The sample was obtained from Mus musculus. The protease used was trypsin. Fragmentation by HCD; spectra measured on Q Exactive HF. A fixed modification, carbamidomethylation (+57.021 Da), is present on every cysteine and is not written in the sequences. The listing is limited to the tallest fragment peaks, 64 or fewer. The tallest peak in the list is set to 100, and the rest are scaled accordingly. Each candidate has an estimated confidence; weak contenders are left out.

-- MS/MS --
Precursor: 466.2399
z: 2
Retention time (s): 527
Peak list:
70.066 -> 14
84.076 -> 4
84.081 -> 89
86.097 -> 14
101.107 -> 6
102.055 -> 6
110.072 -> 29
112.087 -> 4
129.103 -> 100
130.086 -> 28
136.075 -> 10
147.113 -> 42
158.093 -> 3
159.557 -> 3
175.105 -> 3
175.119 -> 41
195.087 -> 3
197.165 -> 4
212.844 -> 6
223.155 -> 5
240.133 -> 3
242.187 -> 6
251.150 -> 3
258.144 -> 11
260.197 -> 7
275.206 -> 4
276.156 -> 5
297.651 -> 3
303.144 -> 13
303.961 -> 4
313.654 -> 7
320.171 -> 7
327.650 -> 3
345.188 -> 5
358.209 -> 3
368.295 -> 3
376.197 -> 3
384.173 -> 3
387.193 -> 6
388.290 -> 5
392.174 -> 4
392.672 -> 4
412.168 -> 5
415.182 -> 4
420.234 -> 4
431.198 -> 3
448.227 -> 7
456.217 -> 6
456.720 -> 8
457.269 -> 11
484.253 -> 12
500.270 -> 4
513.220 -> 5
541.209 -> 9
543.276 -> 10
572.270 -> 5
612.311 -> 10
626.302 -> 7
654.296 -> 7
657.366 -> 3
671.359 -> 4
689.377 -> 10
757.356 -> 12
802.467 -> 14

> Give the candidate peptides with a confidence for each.
YRQPPDR, probable, 95%

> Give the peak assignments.
- y1, 175.119
- y3, 387.193
- y4, 484.253
- y5, 612.311
- b2, 320.171
- b3, 448.227
- b6, 757.356
- y1-NH3, 158.093
- y5-H2O++, 297.651
- y6-NH3++, 376.197
- b2-NH3, 303.144
- b3-NH3, 431.198
- a3, 420.234
- imm(P), 70.066
- imm(R-NH3), 112.087
- imm(Y), 136.075

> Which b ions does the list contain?
b2, b3 and b6.

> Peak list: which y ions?
y1, y3, y4 and y5.